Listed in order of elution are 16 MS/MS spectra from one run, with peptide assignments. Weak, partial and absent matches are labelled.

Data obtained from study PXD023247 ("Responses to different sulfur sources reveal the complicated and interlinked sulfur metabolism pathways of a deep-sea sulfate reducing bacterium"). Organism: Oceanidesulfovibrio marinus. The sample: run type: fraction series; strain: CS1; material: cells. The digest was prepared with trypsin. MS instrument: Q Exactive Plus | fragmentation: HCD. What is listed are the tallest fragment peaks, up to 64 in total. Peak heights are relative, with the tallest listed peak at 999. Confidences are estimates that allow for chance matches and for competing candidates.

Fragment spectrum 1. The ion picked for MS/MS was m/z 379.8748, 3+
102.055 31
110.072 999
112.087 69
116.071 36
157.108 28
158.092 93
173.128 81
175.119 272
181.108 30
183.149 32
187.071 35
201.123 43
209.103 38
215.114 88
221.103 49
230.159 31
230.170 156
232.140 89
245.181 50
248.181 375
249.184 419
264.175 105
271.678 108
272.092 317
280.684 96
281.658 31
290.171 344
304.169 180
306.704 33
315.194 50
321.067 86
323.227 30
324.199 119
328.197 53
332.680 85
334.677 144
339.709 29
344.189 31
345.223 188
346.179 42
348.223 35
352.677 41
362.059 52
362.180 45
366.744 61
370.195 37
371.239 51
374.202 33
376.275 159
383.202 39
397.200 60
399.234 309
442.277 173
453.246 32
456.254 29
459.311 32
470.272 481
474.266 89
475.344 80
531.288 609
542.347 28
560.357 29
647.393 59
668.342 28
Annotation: y1+ +R at 175.119 | y2+ +G at 232.140 | y3+ +L at 345.223 | y4+ +E at 474.266 | y5+ +G at 531.288 | y6+ +H at 668.342 | y6++ at 334.677 | y7++ +A at 370.195 | b3+ +RIE at 399.234 | b4+ +A at 470.272 | b5++ +H at 304.169 | b6++ +G at 332.680 | b7++ +E at 397.200 | y1-H2O+ at 157.108 | y1-NH3+ at 158.092 | y2-NH3+ at 215.114 | y3-NH3+ at 328.197 | y4-H2O+ at 456.254 | b4-NH3+ at 453.246 | a3+ at 371.239 | a4+ at 442.277 | p-NH3+++ at 374.202 | int(AH-CO) at 181.108 | int(GE) at 187.071 | int(AH) at 209.103 | imm(E) at 102.055 | imm(H) at 110.072 | imm(R-NH3) at 112.087
Peptide matches:
  RIEAHGELGR | confident, 99%
Mods: none | Protein: Ferrous iron transport protein A (DQK91_19655, A0A6P1ZES1) | Organism: Oceanidesulfovibrio marinus | Order taken from the database: R1-E3

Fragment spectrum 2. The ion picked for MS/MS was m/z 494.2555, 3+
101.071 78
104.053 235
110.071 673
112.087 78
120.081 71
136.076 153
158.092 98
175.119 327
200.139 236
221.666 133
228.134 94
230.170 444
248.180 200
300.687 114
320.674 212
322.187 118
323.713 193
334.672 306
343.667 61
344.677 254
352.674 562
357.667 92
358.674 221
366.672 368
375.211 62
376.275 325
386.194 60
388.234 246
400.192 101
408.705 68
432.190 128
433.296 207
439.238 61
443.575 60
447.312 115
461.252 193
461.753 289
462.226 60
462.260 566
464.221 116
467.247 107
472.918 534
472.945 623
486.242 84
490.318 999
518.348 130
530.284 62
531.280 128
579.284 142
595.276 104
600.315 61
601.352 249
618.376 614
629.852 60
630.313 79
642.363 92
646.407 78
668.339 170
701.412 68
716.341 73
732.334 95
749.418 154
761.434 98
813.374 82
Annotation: y1+ +K[TMT6plex] at 376.275 | y2+ +G at 433.296 | y3+ +G at 490.318 | y4+ +Q at 618.376 | y5+ +M at 749.418 | y5++ at 375.211 | b3+ +[TMT6plex]-M[Oxidation]MS at 595.276 | b4+ +H at 732.334 | b4++ at 366.672 | b5++ +M at 432.190 | y4-NH3+ at 601.352 | b3-CH4SO+ at 531.280 | b4-CH4SO+ at 668.339 | b4-H2O++ at 357.667 | p-CH4SO+++ at 472.918 | imm(Q) at 101.071 | imm(M) at 104.053 | imm(H) at 110.071 | intact tag at 230.170
Peptide matches:
  [TMT6plex]-M[Oxidation]MSHMQGGK[TMT6plex] | likely, 80%
  [TMT6plex]-MM[Oxidation]SHMQGGK[TMT6plex] | unlikely, 20%
The site of the modification is ambiguous.

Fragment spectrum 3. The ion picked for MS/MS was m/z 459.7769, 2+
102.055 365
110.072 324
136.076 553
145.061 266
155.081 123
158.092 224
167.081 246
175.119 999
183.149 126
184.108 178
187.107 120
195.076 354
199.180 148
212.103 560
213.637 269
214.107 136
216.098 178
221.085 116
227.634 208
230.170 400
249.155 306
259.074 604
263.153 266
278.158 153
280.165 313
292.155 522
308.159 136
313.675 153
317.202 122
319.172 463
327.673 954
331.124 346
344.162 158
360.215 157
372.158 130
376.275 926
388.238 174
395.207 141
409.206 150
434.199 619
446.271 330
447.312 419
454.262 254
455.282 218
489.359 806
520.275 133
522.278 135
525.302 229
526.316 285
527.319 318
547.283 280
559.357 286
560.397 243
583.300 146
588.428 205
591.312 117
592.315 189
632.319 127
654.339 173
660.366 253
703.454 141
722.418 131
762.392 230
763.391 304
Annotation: y1+ +K[TMT6plex] at 376.275 | y2+ +L at 489.359 | y3+ +V at 588.428 | y4+ +D at 703.454 | b2+ +SG at 145.061 | b3+ +A at 216.098 | b4+ +D at 331.124 | intact tag at 230.170
Peptide matches:
  SGADVLK[TMT6plex] | confident, 98%
Mods: a TMT 6/10/11-plex tag on K7 | Order taken from the database: S1-G2

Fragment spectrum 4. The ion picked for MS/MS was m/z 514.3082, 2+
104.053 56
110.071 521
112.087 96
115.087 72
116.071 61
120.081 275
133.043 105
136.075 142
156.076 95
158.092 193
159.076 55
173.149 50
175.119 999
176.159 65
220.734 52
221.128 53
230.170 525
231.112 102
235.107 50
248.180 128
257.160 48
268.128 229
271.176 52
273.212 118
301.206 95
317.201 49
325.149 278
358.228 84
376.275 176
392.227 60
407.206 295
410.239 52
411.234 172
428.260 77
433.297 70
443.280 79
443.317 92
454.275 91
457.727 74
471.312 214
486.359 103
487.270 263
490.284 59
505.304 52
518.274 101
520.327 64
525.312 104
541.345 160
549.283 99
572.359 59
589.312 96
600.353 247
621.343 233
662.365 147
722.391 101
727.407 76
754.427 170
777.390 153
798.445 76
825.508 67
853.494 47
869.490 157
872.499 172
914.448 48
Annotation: y1+ +R at 175.119 | y4+ +PGV at 428.260 | y5+ +L at 541.345 | y5++ at 271.176 | b1+ +[TMT6plex]-Q at 358.228 | b2+ +E at 487.270 | b3+ +L at 600.353 | b5+ +PG at 754.427 | b6+ +V at 853.494 | y1-NH3+ at 158.092 | y2-NH3+ at 257.160 | y4-NH3+ at 411.234 | a3+ at 572.359 | p-H2O++ at 505.304 | imm(R-NH3) at 112.087 | intact tag at 230.170
Peptide matches:
  [TMT6plex]-QELPGVR | probable, 95%
Mods: a TMT 6/10/11-plex tag on the N-terminus | Specificity: one end was not made by the enzyme | Order taken from the database: P4-G5

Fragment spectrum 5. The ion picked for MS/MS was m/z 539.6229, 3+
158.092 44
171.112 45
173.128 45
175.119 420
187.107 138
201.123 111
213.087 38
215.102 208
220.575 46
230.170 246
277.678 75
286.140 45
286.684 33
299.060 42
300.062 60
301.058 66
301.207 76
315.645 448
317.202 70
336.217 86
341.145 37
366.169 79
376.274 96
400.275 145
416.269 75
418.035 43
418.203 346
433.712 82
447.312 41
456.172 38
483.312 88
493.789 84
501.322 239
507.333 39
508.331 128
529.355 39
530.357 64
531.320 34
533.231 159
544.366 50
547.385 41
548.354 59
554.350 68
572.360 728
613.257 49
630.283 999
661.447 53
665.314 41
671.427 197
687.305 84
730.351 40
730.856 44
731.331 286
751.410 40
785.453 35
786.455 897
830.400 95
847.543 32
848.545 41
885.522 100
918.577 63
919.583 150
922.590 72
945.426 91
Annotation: y1+ +R at 175.119 | y3+ +QD at 418.203 | y4+ +D at 533.231 | y5+ +P at 630.283 | y5++ at 315.645 | y6+ +T at 731.331 | y6++ at 366.169 | y7+ +V at 830.400 | y8+ +D at 945.426 | b1+ +[TMT6plex]-A at 301.207 | b2+ +V at 400.275 | b3+ +T at 501.322 | b4+ +A at 572.360 | b5+ +V at 671.427 | b6+ +D at 786.455 | b7+ +V at 885.522 | y1-NH3+ at 158.092 | y5-NH3+ at 613.257 | b3-H2O+ at 483.312 | b4-H2O+ at 554.350 | a4+ at 544.366 | int(AV) at 171.112 | int(VT-CO) at 173.128 | int(VD-CO) at 187.107 | int(VT) at 201.123 | int(PD) at 213.087 | int(VD) at 215.102 | int(AVD) at 286.140 | int(PDQ) at 341.145 | int(PDQD) at 456.172 | intact tag at 230.170
Peptide matches:
  [TMT6plex]-AVTAVDVTPDQDR with an M+1 precursor | confident, 99%
Mods: a TMT 6/10/11-plex tag on the N-terminus | Protein: Molybdopterin synthase catalytic subunit (DQK91_15015, A0A6P1ZF45) | Organism: Oceanidesulfovibrio marinus | Order taken from the database: Q11-D12

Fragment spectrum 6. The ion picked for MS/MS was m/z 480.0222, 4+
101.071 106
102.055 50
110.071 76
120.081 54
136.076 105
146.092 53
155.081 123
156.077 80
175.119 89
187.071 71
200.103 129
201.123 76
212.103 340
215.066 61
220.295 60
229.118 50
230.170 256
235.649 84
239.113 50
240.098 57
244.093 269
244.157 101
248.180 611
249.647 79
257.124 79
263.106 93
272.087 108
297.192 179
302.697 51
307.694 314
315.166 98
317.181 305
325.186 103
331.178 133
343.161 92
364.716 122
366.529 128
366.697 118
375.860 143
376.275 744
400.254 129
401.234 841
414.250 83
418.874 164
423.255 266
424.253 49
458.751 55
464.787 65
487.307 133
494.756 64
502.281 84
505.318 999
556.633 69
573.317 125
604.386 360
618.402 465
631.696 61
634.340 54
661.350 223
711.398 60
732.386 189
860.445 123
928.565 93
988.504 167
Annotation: y1+ +K[TMT6plex] at 376.275 | y2+ +E at 505.318 | y3+ +V at 604.386 | y3++ at 302.697 | y7+ at 928.565 | y7++ at 464.787 | b2+ +[TMT6plex]-GN at 401.234 | b4+ +PY at 661.350 | b5+ +A at 732.386 | b6+ +Q at 860.445 | b7+ +Q at 988.504 | y2-H2O+ at 487.307 | y2-H2O++ at 244.157 | int(PGG) at 212.103 | int(PGGI) at 325.186 | int(PGGIV) at 424.253 | imm(Q) at 101.071 | imm(E) at 102.055 | imm(Y) at 136.076 | intact tag at 230.170
Peptide matches:
  [TMT6plex]-GNPYAQQPGGIVEK[TMT6plex] with an M+1 precursor | confident, 99%
Mods: a TMT 6/10/11-plex tag on the N-terminus and a TMT 6/10/11-plex tag on K14 | Protein: Large ribosomal subunit protein uL24 (rplX, A0A6P1ZGQ6) | Organism: Oceanidesulfovibrio marinus | Order taken from the database: G1-N2, P3-Y4, P8-I11

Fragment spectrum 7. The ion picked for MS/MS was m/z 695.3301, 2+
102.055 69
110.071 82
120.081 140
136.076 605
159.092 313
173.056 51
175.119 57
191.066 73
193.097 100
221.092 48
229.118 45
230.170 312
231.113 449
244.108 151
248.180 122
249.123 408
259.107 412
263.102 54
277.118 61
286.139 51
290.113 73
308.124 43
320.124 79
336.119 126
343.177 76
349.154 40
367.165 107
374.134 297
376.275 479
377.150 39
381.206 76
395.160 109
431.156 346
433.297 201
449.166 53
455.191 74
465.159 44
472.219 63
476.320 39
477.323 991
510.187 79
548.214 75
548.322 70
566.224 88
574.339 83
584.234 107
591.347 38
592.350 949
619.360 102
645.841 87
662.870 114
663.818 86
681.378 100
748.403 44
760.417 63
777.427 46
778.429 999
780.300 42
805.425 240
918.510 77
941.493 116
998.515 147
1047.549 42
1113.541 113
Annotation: y1+ +K[TMT6plex] at 376.275 | y2+ +T at 477.323 | y3+ +D at 592.350 | y4+ +W at 778.429 | y5+ +Y at 941.493 | y6+ +G at 998.515 | y7+ +D at 1113.541 | b2+ +EF at 277.118 | b4+ +DG at 449.166 | y3-H2O+ at 574.339 | y4-H2O+ at 760.417 | y4-NH3++ at 381.206 | b2-H2O+ at 259.107 | b3-H2O+ at 374.134 | b4-H2O+ at 431.156 | b6-H2O+ at 780.300 | a1+ at 102.055 | a2+ at 249.123 | int(DG) at 173.056 | int(GY-CO) at 193.097 | int(GY) at 221.092 | int(FD) at 263.102 | int(FDG) at 320.124 | int(DGY) at 336.119 | int(YWDT) at 566.224 | imm(F) at 120.081 | imm(Y) at 136.076 | imm(W) at 159.092 | intact tag at 230.170
Peptide matches:
  EFDGYWDTK[TMT6plex] | confident, 99%
Mods: a TMT 6/10/11-plex tag on K9 | Protein: ABC transporter substrate-binding protein (DQK91_19555, A0A6P1ZEQ2) | Organism: Oceanidesulfovibrio marinus | Order taken from the database: E1-F2

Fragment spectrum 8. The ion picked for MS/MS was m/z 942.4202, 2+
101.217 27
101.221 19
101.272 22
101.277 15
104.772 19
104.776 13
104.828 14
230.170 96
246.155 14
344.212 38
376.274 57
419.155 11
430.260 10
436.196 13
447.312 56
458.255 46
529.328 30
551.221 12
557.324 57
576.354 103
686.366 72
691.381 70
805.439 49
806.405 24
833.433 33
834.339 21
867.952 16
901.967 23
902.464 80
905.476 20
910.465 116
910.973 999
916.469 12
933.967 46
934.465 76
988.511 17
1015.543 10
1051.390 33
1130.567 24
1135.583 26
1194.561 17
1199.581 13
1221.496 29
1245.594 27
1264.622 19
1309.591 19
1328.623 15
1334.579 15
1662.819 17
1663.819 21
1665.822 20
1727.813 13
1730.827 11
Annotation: y3+ +C[Carbamidomethyl]TR at 436.196 | y4+ +D at 551.221 | y7+ +PAD at 834.339 | y9+ +GC[Carbamidomethyl] at 1051.390 | y11+ +GL at 1221.496 | y12+ +L at 1334.579 | b8+ at 833.433 | b4-H2O+ at 419.155 | a8+ at 805.439
Peptide matches:
  YGSEILGLGC[Carbamidomethyl]PADDC[Carbamidomethyl]TR | probable, 85%
Mods: carbamidomethylation on C10 and carbamidomethylation on C15 | Protein: Bifunctional oligoribonuclease/PAP phosphatase NrnA (E8L03_17500, A0ABX6NLN2) | Organism: Oceanidesulfovibrio marinus | Order taken from the database: Y1-I5, G7-L8, G9-C10, P11-D13, C15-R17

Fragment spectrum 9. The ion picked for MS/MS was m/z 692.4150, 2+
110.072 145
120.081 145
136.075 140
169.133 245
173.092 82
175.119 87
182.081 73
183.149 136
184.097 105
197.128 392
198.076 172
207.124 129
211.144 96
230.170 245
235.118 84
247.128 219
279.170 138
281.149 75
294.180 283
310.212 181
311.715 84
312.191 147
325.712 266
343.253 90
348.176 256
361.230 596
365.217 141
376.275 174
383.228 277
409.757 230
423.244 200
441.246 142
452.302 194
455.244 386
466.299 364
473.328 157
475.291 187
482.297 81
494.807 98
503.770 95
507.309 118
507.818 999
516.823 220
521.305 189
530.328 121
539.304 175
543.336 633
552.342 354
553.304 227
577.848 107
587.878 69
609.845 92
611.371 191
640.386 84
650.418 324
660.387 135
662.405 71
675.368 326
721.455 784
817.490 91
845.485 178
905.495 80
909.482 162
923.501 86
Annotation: y1+ +Y at 182.081 | y2+ +V at 281.149 | b1+ +[TMT6plex]-L at 343.253 | b4+ +LGH at 650.418 | b5+ +A at 721.455 | b5++ at 361.230 | b6++ +P at 409.757 | b7++ +L at 466.299 | b8++ +T at 516.823 | b9++ +A at 552.342 | b8-H2O++ at 507.818 | b9-H2O++ at 543.336 | int(PLT-H2O) at 294.180 | int(PLT) at 312.191 | int(APLT) at 383.228 | int(PLTAV) at 482.297 | imm(H) at 110.072 | imm(Y) at 136.075 | intact tag at 230.170
Peptide matches:
  [TMT6plex]-LLGHAPLTAVY | confident, 99%
Mods: a TMT 6/10/11-plex tag on the N-terminus | Protein: DUF1847 domain-containing protein (DQK91_04405, A0A6P1ZKR5) | Organism: Oceanidesulfovibrio marinus | Specificity: one end was not made by the enzyme | Order taken from the database: L2-H4

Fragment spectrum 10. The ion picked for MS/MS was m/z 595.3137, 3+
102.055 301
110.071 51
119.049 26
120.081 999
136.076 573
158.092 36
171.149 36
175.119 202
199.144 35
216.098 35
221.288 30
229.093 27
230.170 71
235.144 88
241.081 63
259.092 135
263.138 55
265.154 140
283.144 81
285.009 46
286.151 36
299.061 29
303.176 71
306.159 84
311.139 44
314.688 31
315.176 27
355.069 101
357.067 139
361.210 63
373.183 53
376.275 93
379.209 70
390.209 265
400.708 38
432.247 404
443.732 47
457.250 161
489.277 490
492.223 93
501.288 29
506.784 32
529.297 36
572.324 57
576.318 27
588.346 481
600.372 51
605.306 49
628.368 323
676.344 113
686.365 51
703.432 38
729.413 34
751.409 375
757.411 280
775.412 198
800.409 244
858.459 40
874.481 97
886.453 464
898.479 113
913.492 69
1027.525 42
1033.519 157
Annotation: y1+ +R at 175.119 | y2+ +Q at 303.176 | y3+ +S at 390.209 | y4+ +V at 489.277 | y5+ +V at 588.346 | y6+ +Y at 751.409 | y7+ +F at 898.479 | y8+ +E at 1027.525 | b1+ +[TMT6plex]-M at 361.210 | b2+ +A at 432.247 | b3+ +P at 529.297 | b4+ +V at 628.368 | b5+ +E at 757.411 | b6+ +E at 886.453 | b7+ +F at 1033.519 | y1-NH3+ at 158.092 | y2-NH3+ at 286.151 | y3-NH3+ at 373.183 | a4+ at 600.372 | a5+ at 729.413 | a6+ at 858.459 | int(VV-CO) at 171.149 | int(VV) at 199.144 | int(SQ) at 216.098 | int(YV-CO) at 235.144 | int(EE-H2O) at 241.081 | int(EE) at 259.092 | int(YV) at 263.138 | int(FY-CO) at 283.144 | int(FY) at 311.139 | imm(E) at 102.055 | imm(F) at 120.081 | imm(Y) at 136.076 | intact tag at 230.170
Peptide matches:
  [TMT6plex]-MAPVEEFYVVSQR | confident, 99%
Mods: a TMT 6/10/11-plex tag on the N-terminus | Protein: DUF4198 domain-containing protein (DQK91_18590, A0A6P1ZCS2) | Organism: Oceanidesulfovibrio marinus | Specificity: one end was not made by the enzyme | Order taken from the database: none

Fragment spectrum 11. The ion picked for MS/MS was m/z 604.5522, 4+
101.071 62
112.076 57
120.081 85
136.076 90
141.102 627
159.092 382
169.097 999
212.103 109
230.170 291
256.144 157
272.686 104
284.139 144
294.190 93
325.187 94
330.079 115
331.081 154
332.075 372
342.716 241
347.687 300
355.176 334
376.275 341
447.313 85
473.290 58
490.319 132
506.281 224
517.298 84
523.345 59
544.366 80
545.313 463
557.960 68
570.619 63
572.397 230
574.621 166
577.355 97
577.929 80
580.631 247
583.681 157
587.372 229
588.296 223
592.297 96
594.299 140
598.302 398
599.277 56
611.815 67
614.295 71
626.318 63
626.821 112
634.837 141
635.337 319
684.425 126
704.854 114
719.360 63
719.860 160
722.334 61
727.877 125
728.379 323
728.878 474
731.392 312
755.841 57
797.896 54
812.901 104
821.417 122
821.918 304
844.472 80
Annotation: y1+ +K[TMT6plex] at 376.275 | y2+ +N at 490.319 | y3+ +P at 587.372 | y3++ at 294.190 | y4+ +P at 684.425 | y4++ at 342.716 | y8++ at 614.295 | y10++ +TD at 722.334 | b3+ +[TMT6plex]-SLD at 545.313 | b4+ +W at 731.392 | b5+ +I at 844.472 | y2-NH3+ at 473.290 | imm(Q) at 101.071 | imm(Y) at 136.076 | imm(W) at 159.092 | intact tag at 230.170
Peptide matches:
  [TMT6plex]-SLDWIQTDYLDNPPNK[TMT6plex] + a calcium ion in place of two protons (+37.947 Da) (site open) | probable, 90%
Protein: Menaquinol oxidoreductase (DQK91_17335, A0A6P1ZDW8) | Organism: Oceanidesulfovibrio marinus

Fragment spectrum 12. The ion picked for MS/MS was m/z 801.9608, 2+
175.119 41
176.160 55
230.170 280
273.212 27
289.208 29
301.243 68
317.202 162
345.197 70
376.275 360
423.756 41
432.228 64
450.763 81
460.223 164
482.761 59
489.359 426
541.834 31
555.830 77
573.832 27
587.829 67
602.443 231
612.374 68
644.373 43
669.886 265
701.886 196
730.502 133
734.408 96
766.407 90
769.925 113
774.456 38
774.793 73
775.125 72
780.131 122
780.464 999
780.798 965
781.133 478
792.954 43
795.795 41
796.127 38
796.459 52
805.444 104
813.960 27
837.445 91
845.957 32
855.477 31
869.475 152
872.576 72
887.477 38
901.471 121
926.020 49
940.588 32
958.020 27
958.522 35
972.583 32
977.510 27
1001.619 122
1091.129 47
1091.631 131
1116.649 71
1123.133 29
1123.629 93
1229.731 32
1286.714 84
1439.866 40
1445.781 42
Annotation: nothing assigned
Peptide matches: unidentified

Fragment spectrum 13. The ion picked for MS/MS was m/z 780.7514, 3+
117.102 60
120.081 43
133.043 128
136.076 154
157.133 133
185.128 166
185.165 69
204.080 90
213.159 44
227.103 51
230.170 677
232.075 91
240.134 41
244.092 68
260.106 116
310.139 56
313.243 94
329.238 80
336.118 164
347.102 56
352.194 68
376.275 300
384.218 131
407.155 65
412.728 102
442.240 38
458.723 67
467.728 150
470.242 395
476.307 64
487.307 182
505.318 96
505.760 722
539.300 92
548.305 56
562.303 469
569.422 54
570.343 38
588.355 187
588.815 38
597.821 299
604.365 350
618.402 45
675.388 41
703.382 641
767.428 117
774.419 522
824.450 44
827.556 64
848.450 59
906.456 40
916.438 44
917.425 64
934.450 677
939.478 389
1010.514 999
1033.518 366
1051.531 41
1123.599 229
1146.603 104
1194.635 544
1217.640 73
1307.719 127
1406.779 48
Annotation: y1+ +K[TMT6plex] at 376.275 | y2+ +E at 505.318 | y3+ +T[Dehydrated] at 588.355 | y4+ +D at 703.382 | y4++ at 352.194 | y5+ +A at 774.419 | y6+ +C[Carbamidomethyl] at 934.450 | y6++ at 467.728 | y7+ +V at 1033.518 | y8+ +I at 1146.603 | y9+ +A at 1217.640 | b1+ +[TMT6plex]-V at 329.238 | b2+ +F at 476.307 | b3+ +Q at 604.365 | b4+ +Y at 767.428 | b5+ +G at 824.450 | b6+ +D at 939.478 | b7+ +A at 1010.514 | b8+ +I at 1123.599 | b9+ +A at 1194.635 | b10+ +I at 1307.719 | b11+ +V at 1406.779 | y2-H2O+ at 487.307 | y3-H2O+ at 570.343 | y6-H2O+ at 916.438 | y6-NH3+ at 917.425 | y6-H2O++ at 458.723 | int(AI-CO) at 157.133 | int(AI) at 185.128 | int(IV-CO) at 185.165 | int(C[Carbamidomethyl]A-CO) at 204.080 | int(IV) at 213.159 | int(C[Carbamidomethyl]A) at 232.075 | int(GDA) at 244.092 | int(VC[Carbamidomethyl]) at 260.106 | int(YGD) at 336.118 | int(C[Carbamidomethyl]AD) at 347.102 | int(YGDA) at 407.155 | imm(F) at 120.081 | imm(C(cam)) at 133.043 | imm(Y) at 136.076 | intact tag at 230.170
Peptide matches:
  [TMT6plex]-VFQYGDAIAIVC[Carbamidomethyl]ADT[Dehydrated]EK[TMT6plex] | likely, 75%
  [TMT6plex]-VFQYGDAIAIVC[Carbamidomethyl]ADTE[Dehydrated]K[TMT6plex] | unlikely, 10%
The site of the modification is ambiguous.

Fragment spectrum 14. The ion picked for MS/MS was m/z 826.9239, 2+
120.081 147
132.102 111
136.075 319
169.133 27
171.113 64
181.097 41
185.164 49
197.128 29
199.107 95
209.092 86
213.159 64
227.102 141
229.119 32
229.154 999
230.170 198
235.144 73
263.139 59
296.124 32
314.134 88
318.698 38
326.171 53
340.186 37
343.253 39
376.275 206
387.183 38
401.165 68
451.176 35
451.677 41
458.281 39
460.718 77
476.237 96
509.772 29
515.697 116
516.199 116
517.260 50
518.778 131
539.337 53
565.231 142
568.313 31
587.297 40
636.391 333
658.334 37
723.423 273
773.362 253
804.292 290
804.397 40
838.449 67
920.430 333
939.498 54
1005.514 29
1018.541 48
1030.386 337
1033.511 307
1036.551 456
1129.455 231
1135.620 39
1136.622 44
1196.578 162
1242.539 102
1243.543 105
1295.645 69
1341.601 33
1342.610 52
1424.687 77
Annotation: y1+ +L at 132.102 | y2+ +P at 229.154 | b3+ +[TMT6plex]-NNE at 587.297 | b4+ +A at 658.334 | b5+ +D at 773.362 | b6+ +F at 920.430 | b7+ +I at 1033.511 | b8+ +Y at 1196.578 | b9+ +V at 1295.645 | b10+ +E at 1424.687 | y3-H2O+ at 340.186 | a7+ at 1005.514 | int(VEP) at 326.171 | imm(F) at 120.081 | imm(Y) at 136.075 | intact tag at 230.170
Peptide matches:
  [TMT6plex]-NNEADFIYVEPL | confident, 99%
Mods: a TMT 6/10/11-plex tag on the N-terminus | Protein: Ferrous iron transport protein A (DQK91_19655, A0A6P1ZES1) | Organism: Oceanidesulfovibrio marinus | Specificity: one end was not made by the enzyme | Order taken from the database: N1-E3

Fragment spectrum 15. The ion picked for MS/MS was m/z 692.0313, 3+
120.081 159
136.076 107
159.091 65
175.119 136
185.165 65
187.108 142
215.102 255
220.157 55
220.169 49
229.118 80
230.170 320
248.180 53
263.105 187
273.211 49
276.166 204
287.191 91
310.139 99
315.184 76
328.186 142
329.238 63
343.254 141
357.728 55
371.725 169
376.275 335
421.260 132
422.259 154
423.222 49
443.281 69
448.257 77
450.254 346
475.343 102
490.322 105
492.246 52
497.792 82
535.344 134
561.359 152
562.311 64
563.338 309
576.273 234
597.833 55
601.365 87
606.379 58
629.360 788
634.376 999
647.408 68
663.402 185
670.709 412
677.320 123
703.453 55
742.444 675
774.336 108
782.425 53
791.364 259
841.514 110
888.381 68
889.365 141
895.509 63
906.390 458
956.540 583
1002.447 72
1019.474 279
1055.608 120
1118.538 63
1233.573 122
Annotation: y1+ +R at 175.119 | y2+ +T at 276.166 | y5+ +GNE at 576.273 | y6+ +T at 677.320 | y7+ +N at 791.364 | y8+ +N[Deamidated] at 906.390 | y9+ +L at 1019.474 | y10+ +V at 1118.538 | y11+ +D at 1233.573 | b1+ +[TMT6plex]-V at 329.238 | b3+ +GG at 443.281 | b4+ +W at 629.360 | b5+ +I at 742.444 | b6+ +V at 841.514 | b7+ +D at 956.540 | b8+ +V at 1055.608 | y7-NH3+ at 774.336 | y8-H2O+ at 888.381 | y8-NH3+ at 889.365 | y9-NH3+ at 1002.447 | a4+ at 601.365 | int(VD-CO) at 187.108 | int(VD) at 215.102 | int(LN[Deamidated]) at 229.118 | int(IVD) at 328.186 | imm(W) at 159.091 | intact tag at 230.170
Peptide matches:
  [TMT6plex]-VGGWIVDVLN[Deamidated]NTGNETR | probable, 95%
Mods: a TMT 6/10/11-plex tag on the N-terminus and deamidation on N10 | Protein: Serine hydroxymethyltransferase (glyA, A0ABX6NE86) | Organism: Oceanidesulfovibrio marinus | Order taken from the database: G13-E15

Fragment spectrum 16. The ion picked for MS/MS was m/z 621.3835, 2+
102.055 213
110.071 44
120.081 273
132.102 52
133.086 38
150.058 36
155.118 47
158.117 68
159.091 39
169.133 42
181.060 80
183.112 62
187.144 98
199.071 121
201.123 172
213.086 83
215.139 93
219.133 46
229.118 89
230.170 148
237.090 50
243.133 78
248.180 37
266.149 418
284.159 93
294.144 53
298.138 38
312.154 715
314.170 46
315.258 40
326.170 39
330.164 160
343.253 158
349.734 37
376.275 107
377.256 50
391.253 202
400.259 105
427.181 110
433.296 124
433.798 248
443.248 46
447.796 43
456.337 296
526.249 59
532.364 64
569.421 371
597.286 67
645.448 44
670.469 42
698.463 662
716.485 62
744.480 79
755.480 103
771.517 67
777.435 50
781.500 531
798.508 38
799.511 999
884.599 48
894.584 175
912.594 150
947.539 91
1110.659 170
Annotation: y1+ +L at 132.102 | y2+ +S[Dehydrated] at 201.123 | y3+ +E at 330.164 | y4+ +I at 443.248 | b1+ +[TMT6plex]-L at 343.253 | b2+ +L at 456.337 | b3+ +L at 569.421 | b4+ +E at 698.463 | b5+ +T at 799.511 | b6+ +I at 912.594 | b8+ +ES[Dehydrated] at 1110.659 | y2-H2O+ at 183.112 | y3-H2O+ at 312.154 | b5-H2O+ at 781.500 | b6-H2O+ at 894.584 | a1+ at 315.258 | a4+ at 670.469 | a5+ at 771.517 | a6+ at 884.599 | int(ES[Dehydrated]-H2O) at 181.060 | int(TI-CO) at 187.144 | int(ES[Dehydrated]) at 199.071 | int(TI) at 215.139 | int(LE) at 243.133 | imm(E) at 102.055 | intact tag at 230.170
Peptide matches:
  [TMT6plex]-LLLETIES[Dehydrated]L | likely, 70%
  [TMT6plex]-LLLETIE[Dehydrated]SL | unlikely, 20%
The site of the modification is ambiguous.